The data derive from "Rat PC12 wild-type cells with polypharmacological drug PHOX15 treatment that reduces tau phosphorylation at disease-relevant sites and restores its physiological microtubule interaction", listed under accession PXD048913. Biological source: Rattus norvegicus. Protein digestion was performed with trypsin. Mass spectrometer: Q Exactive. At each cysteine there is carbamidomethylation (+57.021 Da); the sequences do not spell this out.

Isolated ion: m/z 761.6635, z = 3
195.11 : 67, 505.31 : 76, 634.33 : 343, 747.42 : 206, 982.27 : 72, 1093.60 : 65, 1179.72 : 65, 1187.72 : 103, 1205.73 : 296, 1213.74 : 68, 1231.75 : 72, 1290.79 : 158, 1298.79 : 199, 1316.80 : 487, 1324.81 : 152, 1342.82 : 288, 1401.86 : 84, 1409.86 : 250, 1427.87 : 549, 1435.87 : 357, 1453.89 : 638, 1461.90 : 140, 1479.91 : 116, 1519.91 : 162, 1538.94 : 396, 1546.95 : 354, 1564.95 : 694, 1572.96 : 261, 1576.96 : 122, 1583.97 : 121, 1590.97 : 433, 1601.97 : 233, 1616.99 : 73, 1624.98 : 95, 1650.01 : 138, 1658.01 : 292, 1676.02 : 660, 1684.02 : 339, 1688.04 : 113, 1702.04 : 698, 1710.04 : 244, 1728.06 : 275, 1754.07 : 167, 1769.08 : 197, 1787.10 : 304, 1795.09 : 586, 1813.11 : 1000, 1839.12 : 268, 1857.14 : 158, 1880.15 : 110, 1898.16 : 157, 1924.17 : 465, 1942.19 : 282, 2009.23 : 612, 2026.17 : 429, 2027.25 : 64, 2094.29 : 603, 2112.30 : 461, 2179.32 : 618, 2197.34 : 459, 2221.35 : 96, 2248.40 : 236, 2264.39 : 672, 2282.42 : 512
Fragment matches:
- 634.33: y(5)
- 747.42: y(6)
Rank 1: YSDETGNMDFDNFISCLVR
How sure: 60%